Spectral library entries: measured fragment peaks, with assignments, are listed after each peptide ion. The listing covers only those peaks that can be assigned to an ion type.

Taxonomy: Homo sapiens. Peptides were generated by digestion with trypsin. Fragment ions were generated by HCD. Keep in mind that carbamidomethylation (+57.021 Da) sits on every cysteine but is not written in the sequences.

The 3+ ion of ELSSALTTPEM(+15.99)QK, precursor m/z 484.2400
129.103 (26) [y1-H2O]
130.087 (7) [y1-NH3]
147.114 (15) [y1]
215.139 (25) [a2]
225.124 (19) [b2-H2O]
228.098 (18) [int(SSA-H2O)]
243.135 (5) [b2]
246.111 (9) [int(SSA)]
258.145 (5) [y2-NH3]
292.656 (6) [y5-CH4SO^2]
312.156 (6) [b3-H2O]
324.655 (58) [y5^2]
422.208 (10) [y3]
470.224 (6) [b5-H2O]
487.253 (6) [y4-CH4SO]
551.249 (14) [y4]
584.306 (35) [y5-CH4SO]
648.303 (100) [y5]
684.353 (6) [b7-H2O]
749.344 (19) [y6]
850.407 (5) [y7]
Conf.: firm, 99%

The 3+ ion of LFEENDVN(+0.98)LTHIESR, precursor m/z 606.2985
102.056 (8) [Imm-E]
110.072 (8) [Imm-H]
120.081 (100) [Imm-F]
175.120 (14) [y1]
197.129 (4) [int(LT-H2O)]
201.124 (55) [int(N(+0.98)L-CO)]
215.140 (5) [int(LT)]
229.119 (14) [int(N(+0.98)L)]
230.078 (12) [int(ND)]
231.099 (4) [int(EE-CO)]
233.166 (87) [a2]
241.083 (8) [int(EE-H2O)]
249.124 (12) [int(FE-CO)]
259.093 (7) [int(EE)]
261.163 (24) [b2]
262.151 (24) [y2]
277.119 (11) [int(FE)]
321.173 (9) [y5^2]
329.146 (5) [int(NDV)]
341.111 (8) [int(END-H2O)]
359.121 (5) [int(END)]
371.696 (9) [y6^2]
390.207 (10) [b3]
391.195 (20) [y3]
428.239 (10) [y7^2]
477.245 (4) [y8-NH3^2]
485.753 (19) [y8^2]
488.165 (6) [int(EEND)]
504.279 (15) [y4]
535.287 (17) [y9^2]
592.801 (4) [y10^2]
641.338 (19) [y5]
649.821 (7) [y11^2]
650.323 (7) [y11^2 iso1]
705.337 (4) [b12-NH3^2]
714.347 (6) [y12^2]
742.388 (29) [y6]
769.862 (9) [b13-NH3^2]
778.866 (8) [y13^2]
855.473 (17) [y7]
970.498 (44) [y8]
1069.563 (7) [y9]
Conf.: firm, 99%

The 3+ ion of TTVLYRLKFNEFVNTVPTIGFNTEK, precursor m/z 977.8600
120.081 (6) [Imm-F]
130.087 (3) [y1-NH3]
136.077 (2) [Imm-Y]
185.093 (6) [b2-H2O]
203.103 (4) [b2]
262.118 (2) [int(FN)]
284.162 (10) [b3-H2O]
302.172 (5) [b3]
391.163 (5) [int(FNE)]
491.250 (4) [y4]
503.766 (6) [y9^2]
638.311 (2) [y5]
683.385 (2) [b11^2]
695.339 (10) [y6]
734.419 (7) [b6]
806.447 (5) [b13^2]
808.421 (2) [y7]
847.511 (8) [b7]
904.992 (5) [b15-H2O^2]
905.488 (9) [b15-NH3^2]
909.472 (4) [y8]
914.000 (4) [b15^2]
914.495 (6) [b15^2 iso1]
954.526 (6) [b16-H2O^2]
963.525 (4) [b16^2]
964.030 (6) [b16^2 iso1]
972.187 (6) [prec-NH3^3]
975.602 (6) [b8]
988.508 (7) [y9-H2O]
1006.524 (100) [y9]
1105.592 (10) [y10]
1206.646 (8) [y11]
1320.685 (14) [y12]
1365.744 (4) [b11]
1419.750 (5) [y13]
Conf.: firm, 99%